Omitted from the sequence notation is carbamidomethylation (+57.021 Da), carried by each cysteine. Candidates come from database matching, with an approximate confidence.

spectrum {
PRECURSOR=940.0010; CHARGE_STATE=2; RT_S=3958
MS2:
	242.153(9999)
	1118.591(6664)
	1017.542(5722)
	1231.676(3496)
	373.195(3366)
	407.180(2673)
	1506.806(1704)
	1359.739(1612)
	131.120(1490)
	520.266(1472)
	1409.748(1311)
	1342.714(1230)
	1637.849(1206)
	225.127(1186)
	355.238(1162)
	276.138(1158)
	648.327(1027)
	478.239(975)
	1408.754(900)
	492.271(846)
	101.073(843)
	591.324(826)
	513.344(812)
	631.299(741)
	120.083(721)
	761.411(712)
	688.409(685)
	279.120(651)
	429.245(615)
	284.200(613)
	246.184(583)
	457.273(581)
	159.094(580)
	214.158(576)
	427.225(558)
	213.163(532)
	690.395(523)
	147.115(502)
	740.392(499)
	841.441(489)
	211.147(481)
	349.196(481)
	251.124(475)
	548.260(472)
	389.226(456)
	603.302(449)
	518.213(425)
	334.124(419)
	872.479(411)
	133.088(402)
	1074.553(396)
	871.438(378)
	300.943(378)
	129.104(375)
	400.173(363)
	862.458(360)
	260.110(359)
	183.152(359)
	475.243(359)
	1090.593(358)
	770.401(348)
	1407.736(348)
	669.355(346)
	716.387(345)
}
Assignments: {"y1 +K": 147.12, "y3 +AM": 349.20, "y4 +E": 478.24, "y5 +I": 591.32, "y6 +V": 690.40, "y9 +PTE": 1017.54, "y10 +T": 1118.59, "y11 +I": 1231.68, "y12 +Q": 1359.74, "y13 +F": 1506.81, "y14 +M": 1637.85, "b2 +LQ": 242.15, "b3 +M": 373.20, "b4 +F": 520.27, "b5 +Q": 648.33, "b6 +I": 761.41, "b7 +T": 862.46, "y1-H2O": 129.10, "y12-NH3": 1342.71, "b2-NH3": 225.13, "b5-NH3": 631.30, "a2": 214.16, "a4": 492.27, "internal VI": 213.16, "internal MF-CO": 251.12, "internal QM": 260.11, "internal FQ": 276.14, "internal MF": 279.12, "internal FQI": 389.23, "internal QMF": 407.18, "internal PTEV": 427.23, "internal PTEVIE": 669.36, "imm(Q)": 101.07, "imm(F)": 120.08}
Proposed peptide: LQMFQITPTEVIEAMK (0.99)
Modified residues: none | Chemical formula: C84H139N19O25S2 | Calculated monoisotopic mass: 1877.9631 Da | Matched intensity: 76% | Cleavages seen: 11 of 15 | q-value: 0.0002 | Organism: Carnobacterium divergens | Order not shown by the fragments: L1-Q2, P8-E10, A14-M15

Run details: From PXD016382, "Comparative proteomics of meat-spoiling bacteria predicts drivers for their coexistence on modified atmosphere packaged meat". Conditions of this sample: material: bacterial cells; medium: meat simulation medium; time: exponential growth phase. Enzyme used for proteolysis: trypsin. Mass spectrometer: Q Exactive HF-X. Fragmentation method: HCD.